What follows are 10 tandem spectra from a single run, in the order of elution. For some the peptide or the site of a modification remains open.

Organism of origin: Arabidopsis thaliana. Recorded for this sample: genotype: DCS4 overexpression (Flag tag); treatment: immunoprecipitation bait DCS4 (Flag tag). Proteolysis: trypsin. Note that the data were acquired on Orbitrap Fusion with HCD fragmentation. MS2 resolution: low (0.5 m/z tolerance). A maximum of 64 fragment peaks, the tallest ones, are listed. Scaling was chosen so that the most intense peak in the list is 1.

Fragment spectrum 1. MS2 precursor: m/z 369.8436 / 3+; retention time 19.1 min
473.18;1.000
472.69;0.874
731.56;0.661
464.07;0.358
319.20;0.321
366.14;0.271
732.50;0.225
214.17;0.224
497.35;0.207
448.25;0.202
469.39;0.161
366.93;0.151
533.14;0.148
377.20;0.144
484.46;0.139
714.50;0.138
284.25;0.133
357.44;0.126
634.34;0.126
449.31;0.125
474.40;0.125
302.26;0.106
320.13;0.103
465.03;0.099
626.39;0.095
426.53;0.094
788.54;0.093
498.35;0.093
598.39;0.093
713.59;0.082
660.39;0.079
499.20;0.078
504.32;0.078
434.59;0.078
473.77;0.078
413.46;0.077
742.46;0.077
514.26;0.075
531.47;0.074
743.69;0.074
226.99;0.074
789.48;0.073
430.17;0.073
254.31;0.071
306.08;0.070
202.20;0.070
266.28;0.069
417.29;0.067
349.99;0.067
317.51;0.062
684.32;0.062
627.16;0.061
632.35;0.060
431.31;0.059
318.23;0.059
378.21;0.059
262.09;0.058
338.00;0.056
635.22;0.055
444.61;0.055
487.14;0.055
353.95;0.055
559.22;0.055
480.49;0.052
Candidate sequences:
1. YGRPGEEGSR (0.99)
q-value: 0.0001
Matched peaks: 266.28 -> b5++, 319.20 -> y3+, 366.14 -> y7++, 377.20 -> b3+, 448.25 -> y4+, 473.18 -> y9++, 634.34 -> y6+, 635.22 -> y6+ isotope, 660.39 -> b6+, 731.56 -> y7+, 732.50 -> y7+ isotope

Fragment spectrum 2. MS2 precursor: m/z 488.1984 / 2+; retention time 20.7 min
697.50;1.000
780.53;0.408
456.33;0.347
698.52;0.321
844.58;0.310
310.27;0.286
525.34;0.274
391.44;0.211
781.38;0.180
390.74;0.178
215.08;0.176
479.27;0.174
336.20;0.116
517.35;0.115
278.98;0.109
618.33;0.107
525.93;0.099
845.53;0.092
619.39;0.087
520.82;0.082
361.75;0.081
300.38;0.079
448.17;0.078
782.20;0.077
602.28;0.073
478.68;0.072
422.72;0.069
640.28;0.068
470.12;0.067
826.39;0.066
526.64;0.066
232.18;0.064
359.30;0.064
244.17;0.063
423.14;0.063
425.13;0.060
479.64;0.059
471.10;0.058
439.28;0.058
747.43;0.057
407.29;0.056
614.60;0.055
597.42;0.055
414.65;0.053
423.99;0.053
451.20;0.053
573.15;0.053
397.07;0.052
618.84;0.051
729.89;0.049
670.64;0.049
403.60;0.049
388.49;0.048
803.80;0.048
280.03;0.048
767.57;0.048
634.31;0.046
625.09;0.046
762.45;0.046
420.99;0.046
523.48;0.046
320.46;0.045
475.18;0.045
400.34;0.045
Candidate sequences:
1. MM[Oxidation]GDSGAYK (0.75)
2. M[Oxidation]MGDSGAYK (0.20)
Same sequence; the site is what is uncertain.
Organism: Arabidopsis thaliana
Matched peaks (best match): 278.98 -> b2+, 310.27 -> y2+, 336.20 -> b3+, 451.20 -> b4+, 479.27 -> prec-H2O++, 525.34 -> y5+, 697.50 -> y7+, 698.52 -> y7+ isotope, 826.39 -> y8-H2O+, 844.58 -> y8+, 845.53 -> y8+ isotope

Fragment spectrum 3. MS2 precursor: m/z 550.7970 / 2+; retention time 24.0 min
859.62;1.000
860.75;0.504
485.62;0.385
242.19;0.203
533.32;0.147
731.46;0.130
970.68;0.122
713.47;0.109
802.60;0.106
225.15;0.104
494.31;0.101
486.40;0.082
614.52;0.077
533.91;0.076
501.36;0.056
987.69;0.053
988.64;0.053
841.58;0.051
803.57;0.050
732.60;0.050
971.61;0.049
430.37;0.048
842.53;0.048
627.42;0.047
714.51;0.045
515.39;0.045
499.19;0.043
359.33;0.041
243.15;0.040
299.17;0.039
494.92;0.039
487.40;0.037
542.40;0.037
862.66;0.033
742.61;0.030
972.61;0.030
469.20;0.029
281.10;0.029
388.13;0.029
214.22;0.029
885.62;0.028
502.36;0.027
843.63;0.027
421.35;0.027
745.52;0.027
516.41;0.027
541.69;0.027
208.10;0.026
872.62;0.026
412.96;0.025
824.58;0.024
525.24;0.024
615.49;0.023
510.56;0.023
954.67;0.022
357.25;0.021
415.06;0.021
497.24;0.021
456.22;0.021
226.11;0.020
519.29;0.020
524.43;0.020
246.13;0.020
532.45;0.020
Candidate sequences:
1. LQGGMVRPDK (0.99)
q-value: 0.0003
Matched peaks: 214.22 -> a2+, 225.15 -> b2-NH3+, 242.19 -> b2+, 359.33 -> y3+, 485.62 -> y9-H2O++, 487.40 -> b5+, 494.31 -> y9++, 515.39 -> y4+, 614.52 -> y5+, 615.49 -> y5+ isotope, 742.61 -> b7+, 745.52 -> y6+, 802.60 -> y7+, 803.57 -> y7+ isotope, 841.58 -> y8-H2O+, 859.62 -> y8+, 860.75 -> y8+ isotope, 954.67 -> b9+, 970.68 -> y9-NH3+, 971.61 -> y9-NH3+ isotope, 987.69 -> y9+

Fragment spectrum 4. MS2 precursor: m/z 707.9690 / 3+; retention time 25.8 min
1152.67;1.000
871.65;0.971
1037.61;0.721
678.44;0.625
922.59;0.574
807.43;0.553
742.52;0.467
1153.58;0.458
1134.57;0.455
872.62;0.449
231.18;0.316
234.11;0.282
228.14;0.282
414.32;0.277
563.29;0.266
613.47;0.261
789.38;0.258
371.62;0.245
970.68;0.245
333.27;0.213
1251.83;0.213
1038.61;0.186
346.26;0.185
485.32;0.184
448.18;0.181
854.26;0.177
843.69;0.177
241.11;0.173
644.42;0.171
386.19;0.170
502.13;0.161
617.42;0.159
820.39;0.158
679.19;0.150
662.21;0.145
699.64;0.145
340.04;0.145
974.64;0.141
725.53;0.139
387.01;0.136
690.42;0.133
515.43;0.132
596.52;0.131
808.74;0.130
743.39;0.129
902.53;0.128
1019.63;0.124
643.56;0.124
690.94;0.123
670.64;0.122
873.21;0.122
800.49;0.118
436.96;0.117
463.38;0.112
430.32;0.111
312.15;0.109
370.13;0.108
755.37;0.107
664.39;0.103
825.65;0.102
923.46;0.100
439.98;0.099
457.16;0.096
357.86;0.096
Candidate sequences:
1. VKGEAQEEVDDDEDDDVSK (0.99)
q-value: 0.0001
Matched peaks: 228.14 -> b2+, 234.11 -> y2+, 333.27 -> y3+, 340.04 -> y6++, 414.32 -> b4+, 430.32 -> y4-H2O+, 448.18 -> y4+, 485.32 -> b5+, 563.29 -> y5+, 596.52 -> b6-NH3+, 613.47 -> b6+, 678.44 -> y6+, 690.94 -> y12++, 725.53 -> b7-NH3+, 742.52 -> b7+, 743.39 -> b7+ isotope, 755.37 -> y13++, 789.38 -> y7-H2O+, 807.43 -> y7+, 871.65 -> b8+, 872.62 -> b8+ isotope, 922.59 -> y8+, 923.46 -> y8+ isotope, 970.68 -> b9+, 1037.61 -> y9+, 1038.61 -> y9+ isotope, 1152.67 -> y10+, 1153.58 -> y10+ isotope

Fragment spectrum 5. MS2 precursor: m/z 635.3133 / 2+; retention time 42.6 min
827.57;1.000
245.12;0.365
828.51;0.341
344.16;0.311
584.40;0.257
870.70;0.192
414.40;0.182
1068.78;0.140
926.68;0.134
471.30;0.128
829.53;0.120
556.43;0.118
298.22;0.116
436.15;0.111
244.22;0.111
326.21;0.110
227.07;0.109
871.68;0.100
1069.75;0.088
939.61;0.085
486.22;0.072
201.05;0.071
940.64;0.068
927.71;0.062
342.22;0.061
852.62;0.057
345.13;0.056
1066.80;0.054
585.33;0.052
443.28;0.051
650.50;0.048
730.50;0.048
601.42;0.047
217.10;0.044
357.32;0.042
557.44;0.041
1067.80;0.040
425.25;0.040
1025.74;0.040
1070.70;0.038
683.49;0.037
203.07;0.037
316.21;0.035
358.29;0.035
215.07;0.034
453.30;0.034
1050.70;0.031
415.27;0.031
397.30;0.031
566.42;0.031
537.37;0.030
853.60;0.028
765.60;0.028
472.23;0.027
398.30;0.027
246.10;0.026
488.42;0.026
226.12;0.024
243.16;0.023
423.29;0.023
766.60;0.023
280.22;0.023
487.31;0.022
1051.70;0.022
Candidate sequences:
1. EDVVPEDELPK (0.99)
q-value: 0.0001
Organism: Arabidopsis thaliana
Matched peaks: 217.10 -> a2+, 226.12 -> y2-H2O+, 227.07 -> b2-H2O+, 244.22 -> y2+, 245.12 -> b2+, 316.21 -> a3+, 326.21 -> b3-H2O+, 344.16 -> b3+, 357.32 -> y3+, 414.40 -> y7++, 425.25 -> b4-H2O+, 443.28 -> b4+, 486.22 -> y4+, 487.31 -> y4+ isotope, 584.40 -> y5-NH3+, 585.33 -> y5-NH3+ isotope, 601.42 -> y5+, 730.50 -> y6+, 827.57 -> y7+, 828.51 -> y7+ isotope, 926.68 -> y8+, 927.71 -> y8+ isotope, 1025.74 -> y9+

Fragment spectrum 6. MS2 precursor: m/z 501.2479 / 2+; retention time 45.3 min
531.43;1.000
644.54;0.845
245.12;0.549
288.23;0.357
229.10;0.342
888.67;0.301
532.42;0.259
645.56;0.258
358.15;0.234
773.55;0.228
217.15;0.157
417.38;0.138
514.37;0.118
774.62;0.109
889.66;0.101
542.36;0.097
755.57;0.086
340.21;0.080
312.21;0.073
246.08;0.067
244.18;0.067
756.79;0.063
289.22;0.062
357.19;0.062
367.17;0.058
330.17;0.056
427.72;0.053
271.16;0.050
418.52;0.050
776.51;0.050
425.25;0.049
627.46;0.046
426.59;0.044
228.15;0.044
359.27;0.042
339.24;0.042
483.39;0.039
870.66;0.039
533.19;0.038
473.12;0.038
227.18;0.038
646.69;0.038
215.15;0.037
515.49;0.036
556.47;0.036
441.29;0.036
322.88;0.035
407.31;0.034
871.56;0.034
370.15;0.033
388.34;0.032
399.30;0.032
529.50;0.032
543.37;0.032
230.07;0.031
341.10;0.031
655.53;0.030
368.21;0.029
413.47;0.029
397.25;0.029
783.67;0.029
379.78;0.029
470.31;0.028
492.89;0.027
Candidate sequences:
1. [Acetyl]-ADEINEIR (0.99)
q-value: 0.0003
Matched peaks: 229.10 -> b2+, 288.23 -> y2+, 330.17 -> a3+, 340.21 -> b3-H2O+, 358.15 -> b3+, 359.27 -> b3+ isotope, 417.38 -> y3+, 418.52 -> y3+ isotope, 514.37 -> y4-NH3+, 515.49 -> y4-NH3+ isotope, 531.43 -> y4+, 532.42 -> y4+ isotope, 627.46 -> y5-NH3+, 644.54 -> y5+, 645.56 -> y5+ isotope, 755.57 -> y6-H2O+, 773.55 -> y6+, 774.62 -> y6+ isotope, 888.67 -> y7+, 889.66 -> y7+ isotope

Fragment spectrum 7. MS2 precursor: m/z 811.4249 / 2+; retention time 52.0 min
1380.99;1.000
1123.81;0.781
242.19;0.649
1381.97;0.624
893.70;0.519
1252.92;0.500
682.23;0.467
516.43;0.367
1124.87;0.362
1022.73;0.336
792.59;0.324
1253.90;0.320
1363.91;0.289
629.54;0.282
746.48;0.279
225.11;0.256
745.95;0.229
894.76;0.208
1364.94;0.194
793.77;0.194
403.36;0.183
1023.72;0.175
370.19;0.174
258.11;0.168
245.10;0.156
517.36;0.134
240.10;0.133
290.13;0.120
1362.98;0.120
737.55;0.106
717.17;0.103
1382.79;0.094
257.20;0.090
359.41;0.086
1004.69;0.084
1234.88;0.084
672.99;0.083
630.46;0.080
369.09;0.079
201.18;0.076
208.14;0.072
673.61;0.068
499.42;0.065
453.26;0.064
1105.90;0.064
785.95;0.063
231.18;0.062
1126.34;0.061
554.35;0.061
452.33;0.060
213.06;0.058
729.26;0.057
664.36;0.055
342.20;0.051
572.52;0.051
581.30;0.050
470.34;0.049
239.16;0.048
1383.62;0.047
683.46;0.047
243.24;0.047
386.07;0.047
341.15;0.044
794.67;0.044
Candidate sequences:
1. IQQETETYILLDR (0.99)
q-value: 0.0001
Matched peaks: 225.11 -> b2-NH3+, 242.19 -> b2+, 290.13 -> y2+, 342.20 -> a3+, 370.19 -> b3+, 403.36 -> y3+, 516.43 -> y4+, 517.36 -> y4+ isotope, 572.52 -> a5+, 629.54 -> y5+, 630.46 -> y5+ isotope, 792.59 -> y6+, 793.77 -> y6+ isotope, 893.70 -> y7+, 894.76 -> y7+ isotope, 1004.69 -> y8-H2O+, 1022.73 -> y8+, 1023.72 -> y8+ isotope, 1105.90 -> y9-H2O+, 1123.81 -> y9+, 1124.87 -> y9+ isotope, 1234.88 -> y10-H2O+, 1252.92 -> y10+, 1253.90 -> y10+ isotope, 1363.91 -> y11-NH3+, 1364.94 -> y11-NH3+ isotope, 1380.99 -> y11+, 1381.97 -> y11+ isotope

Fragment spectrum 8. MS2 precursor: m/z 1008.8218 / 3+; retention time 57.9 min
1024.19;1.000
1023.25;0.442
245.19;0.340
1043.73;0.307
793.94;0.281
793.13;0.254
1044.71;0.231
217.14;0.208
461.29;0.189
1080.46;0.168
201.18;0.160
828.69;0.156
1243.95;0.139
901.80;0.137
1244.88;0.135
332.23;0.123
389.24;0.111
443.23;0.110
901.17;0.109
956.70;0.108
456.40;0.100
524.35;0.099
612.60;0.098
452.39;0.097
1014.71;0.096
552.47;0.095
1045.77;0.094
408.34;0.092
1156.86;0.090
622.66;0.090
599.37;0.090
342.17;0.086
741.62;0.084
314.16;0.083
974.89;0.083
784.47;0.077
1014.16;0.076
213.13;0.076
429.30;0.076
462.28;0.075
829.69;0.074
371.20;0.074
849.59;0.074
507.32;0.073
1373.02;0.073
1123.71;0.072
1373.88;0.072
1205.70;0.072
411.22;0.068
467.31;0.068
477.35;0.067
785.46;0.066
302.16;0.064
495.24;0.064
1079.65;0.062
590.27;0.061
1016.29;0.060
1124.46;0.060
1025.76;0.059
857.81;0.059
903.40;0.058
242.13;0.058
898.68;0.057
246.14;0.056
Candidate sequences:
1. EVSGPM[Oxidation]YSLPFSEPDESISQSERPVLK (0.99)
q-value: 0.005
Matched peaks: 201.18 -> a2+, 452.39 -> b5-H2O+, 456.40 -> y4+, 599.37 -> b6-H2O+, 612.60 -> y5+, 622.66 -> y11++, 741.62 -> y6+, 793.13 -> y14++, 828.69 -> y7+, 829.69 -> y7+ isotope, 857.81 -> y15++, 901.17 -> y16++, 956.70 -> y8+, 974.89 -> y17++, 1014.16 -> y18-H2O++, 1023.25 -> y18++, 1025.76 -> y9-H2O+, 1043.73 -> y9+, 1044.71 -> y9+ isotope, 1079.65 -> y19++, 1156.86 -> y10+, 1243.95 -> y11+, 1244.88 -> y11+ isotope, 1373.02 -> y12+, 1373.88 -> y12+ isotope

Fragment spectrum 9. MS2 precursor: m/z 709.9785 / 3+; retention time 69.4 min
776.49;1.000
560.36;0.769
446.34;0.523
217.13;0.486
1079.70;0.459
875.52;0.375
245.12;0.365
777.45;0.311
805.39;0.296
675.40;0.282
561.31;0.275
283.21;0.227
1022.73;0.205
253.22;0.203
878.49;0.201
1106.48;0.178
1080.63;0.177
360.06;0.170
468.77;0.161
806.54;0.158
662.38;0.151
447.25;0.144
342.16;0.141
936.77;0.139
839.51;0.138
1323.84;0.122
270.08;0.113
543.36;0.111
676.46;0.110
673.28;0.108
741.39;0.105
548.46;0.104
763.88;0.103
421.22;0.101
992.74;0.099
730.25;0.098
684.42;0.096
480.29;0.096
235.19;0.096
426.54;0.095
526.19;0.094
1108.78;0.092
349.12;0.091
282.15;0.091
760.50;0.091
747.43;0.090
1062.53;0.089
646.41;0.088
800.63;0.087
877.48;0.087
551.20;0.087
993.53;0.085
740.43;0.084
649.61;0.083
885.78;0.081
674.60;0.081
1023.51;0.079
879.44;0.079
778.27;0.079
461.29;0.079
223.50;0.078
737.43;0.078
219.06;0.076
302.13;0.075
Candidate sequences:
1. DEDPSFNPFGFVTDNPSSR (0.99)
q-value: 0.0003
Matched peaks: 217.13 -> a2+, 245.12 -> b2+, 342.16 -> b3-H2O+, 360.06 -> b3+, 446.34 -> y4+, 447.25 -> y4+ isotope, 526.19 -> b5-H2O+, 543.36 -> y5-NH3+, 560.36 -> y5+, 561.31 -> y5+ isotope, 662.38 -> y12++, 673.28 -> b6-H2O+, 675.40 -> y6+, 676.46 -> y6+ isotope, 776.49 -> y7+, 777.45 -> y7+ isotope, 805.39 -> b7+, 806.54 -> b7+ isotope, 875.52 -> y8+, 1062.53 -> y10-NH3+, 1079.70 -> y10+, 1080.63 -> y10+ isotope, 1106.48 -> b10+, 1323.84 -> y12+

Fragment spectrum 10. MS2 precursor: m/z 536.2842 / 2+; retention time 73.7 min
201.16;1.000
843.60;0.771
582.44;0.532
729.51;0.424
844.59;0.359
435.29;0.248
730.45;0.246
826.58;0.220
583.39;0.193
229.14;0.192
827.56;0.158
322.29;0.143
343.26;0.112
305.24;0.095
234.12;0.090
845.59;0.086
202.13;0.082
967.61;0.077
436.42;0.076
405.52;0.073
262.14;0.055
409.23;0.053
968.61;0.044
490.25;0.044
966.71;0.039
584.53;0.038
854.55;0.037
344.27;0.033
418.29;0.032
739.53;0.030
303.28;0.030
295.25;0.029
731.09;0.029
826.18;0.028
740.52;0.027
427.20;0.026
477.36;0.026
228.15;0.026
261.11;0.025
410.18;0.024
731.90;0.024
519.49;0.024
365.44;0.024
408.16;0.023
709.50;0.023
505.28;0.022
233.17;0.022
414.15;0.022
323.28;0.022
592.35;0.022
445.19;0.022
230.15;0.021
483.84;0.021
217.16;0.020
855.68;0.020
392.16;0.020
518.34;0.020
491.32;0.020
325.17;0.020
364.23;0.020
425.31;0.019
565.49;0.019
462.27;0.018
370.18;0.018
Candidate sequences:
1. DLNFFIFR (0.99)
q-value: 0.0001
Matched peaks: 201.16 -> a2+, 229.14 -> b2+, 305.24 -> y2-NH3+, 322.29 -> y2+, 343.26 -> b3+, 365.44 -> y5++, 418.29 -> y3-NH3+, 435.29 -> y3+, 436.42 -> y3+ isotope, 490.25 -> b4+, 491.32 -> b4+ isotope, 582.44 -> y4+, 583.39 -> y4+ isotope, 729.51 -> y5+, 730.45 -> y5+ isotope, 826.58 -> y6-NH3+, 843.60 -> y6+, 844.59 -> y6+ isotope